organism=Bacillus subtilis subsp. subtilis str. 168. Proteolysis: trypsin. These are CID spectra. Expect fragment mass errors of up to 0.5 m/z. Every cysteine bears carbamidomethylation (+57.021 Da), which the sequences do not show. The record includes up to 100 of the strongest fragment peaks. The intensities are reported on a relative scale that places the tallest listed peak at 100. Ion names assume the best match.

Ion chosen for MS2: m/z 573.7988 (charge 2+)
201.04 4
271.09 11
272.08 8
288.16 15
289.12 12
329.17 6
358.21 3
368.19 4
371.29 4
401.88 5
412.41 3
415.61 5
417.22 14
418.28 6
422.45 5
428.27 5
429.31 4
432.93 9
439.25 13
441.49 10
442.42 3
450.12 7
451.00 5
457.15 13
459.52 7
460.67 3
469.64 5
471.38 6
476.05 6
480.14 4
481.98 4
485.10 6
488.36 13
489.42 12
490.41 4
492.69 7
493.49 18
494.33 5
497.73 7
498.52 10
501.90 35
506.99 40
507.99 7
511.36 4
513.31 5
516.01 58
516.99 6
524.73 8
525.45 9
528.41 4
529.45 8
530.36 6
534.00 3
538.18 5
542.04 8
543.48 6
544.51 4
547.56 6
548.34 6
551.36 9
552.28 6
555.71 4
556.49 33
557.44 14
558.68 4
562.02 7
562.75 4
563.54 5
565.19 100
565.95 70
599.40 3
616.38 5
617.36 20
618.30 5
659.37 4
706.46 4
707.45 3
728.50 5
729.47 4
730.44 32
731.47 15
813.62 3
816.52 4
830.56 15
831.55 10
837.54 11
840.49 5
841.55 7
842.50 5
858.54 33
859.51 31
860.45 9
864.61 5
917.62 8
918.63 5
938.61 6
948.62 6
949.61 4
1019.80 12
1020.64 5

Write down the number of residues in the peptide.
The peptide has 9 residues.

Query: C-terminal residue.
R = arginine.

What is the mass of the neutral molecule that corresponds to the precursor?
1145.583 Da; that is (m/z − 1.00728) times 2.

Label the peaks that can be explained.
  288.16 y2 +LR
  488.36 y4 +AE
  617.36 y5 +E
  730.44 y6 +I
  858.54 y7 +Q
  289.12 b2 +CK
  659.37 b5 +QIE
  599.40 y5-H2O
  840.49 y7-H2O
  271.09 b2-H2O
  513.31 b4-NH3
  417.22 b3 or y3
  565.19 prec-H2O++
  618.30 y5 isotope
  731.47 y6 isotope

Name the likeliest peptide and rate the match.
CKQIEAELR, probability 99%

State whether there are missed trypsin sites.
Yes; the enzyme missed 1, after K2.

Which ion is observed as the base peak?
The ion prec-H2O++ accounts for m/z 565.19: the whole peptide after loss of water.

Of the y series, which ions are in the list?
y2, y4, y5, y6 and y7.

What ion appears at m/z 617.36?
The peak at m/z 617.36 is the ion y5, which here means the last 5 residues (EAELR), charge 1+.